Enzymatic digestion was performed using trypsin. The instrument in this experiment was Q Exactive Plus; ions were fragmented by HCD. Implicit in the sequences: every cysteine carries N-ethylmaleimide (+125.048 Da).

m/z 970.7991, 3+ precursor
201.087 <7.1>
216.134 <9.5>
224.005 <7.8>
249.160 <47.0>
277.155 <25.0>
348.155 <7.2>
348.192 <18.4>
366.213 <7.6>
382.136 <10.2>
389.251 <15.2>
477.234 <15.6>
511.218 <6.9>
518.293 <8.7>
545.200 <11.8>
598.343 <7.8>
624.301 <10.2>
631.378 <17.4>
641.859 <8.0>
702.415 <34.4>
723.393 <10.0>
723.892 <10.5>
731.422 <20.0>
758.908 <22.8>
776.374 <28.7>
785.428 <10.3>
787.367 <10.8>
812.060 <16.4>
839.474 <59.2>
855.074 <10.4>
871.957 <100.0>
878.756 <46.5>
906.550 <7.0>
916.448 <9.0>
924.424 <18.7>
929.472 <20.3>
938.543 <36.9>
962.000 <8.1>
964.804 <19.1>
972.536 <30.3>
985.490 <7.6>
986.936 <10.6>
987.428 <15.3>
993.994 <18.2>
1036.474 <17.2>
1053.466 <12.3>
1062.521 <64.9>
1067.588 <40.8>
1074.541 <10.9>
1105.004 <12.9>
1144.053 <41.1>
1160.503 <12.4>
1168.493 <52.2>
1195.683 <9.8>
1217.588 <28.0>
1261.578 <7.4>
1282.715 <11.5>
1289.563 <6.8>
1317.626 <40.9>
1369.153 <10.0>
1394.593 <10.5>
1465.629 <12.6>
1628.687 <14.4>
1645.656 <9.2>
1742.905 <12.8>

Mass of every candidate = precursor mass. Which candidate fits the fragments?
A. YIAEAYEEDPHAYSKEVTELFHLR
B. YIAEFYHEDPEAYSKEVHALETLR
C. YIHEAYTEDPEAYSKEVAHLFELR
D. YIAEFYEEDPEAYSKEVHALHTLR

YIAEFYHEDPEAYSKEVHALETLR, candidate B. Number of matched b and y ions: 5 for A, 36 for B, 2 for C and 11 for D.

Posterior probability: 0.99
Fragment annotation: {"y3": 389.25, "y4": 518.29, "y5": 631.38, "y6": 702.42, "y7": 839.47, "y8": 938.54, "y9": 1067.59, "y10": 1195.68, "y10++": 598.34, "y11": 1282.72, "y11++": 641.86, "y12++": 723.39, "y13++": 758.91, "y15": 1742.91, "y15++": 871.96, "y16++": 929.47, "y17++": 993.99, "y18++": 1062.52, "y19++": 1144.05, "y20++": 1217.59, "y21+++": 855.07, "y22++": 1317.63, "y22+++": 878.76, "y23+++": 916.45, "b2": 277.16, "b3": 348.19, "b4": 477.23, "b5": 624.30, "b6": 787.37, "b7": 924.42, "b8": 1053.47, "b9": 1168.49, "b11": 1394.59, "b12": 1465.63, "b13": 1628.69, "b16++": 986.94, "b17++": 1036.47, "b18++": 1105.00, "b21++": 1261.58, "a2": 249.16, "precursor-H2O+++": 964.80, "int. AE": 201.09, "int. SK": 216.13, "int. AEF": 348.16, "int. HED": 382.14, "int. AEFY": 511.22, "int. YHED": 545.20, "y12++ M+1": 723.89}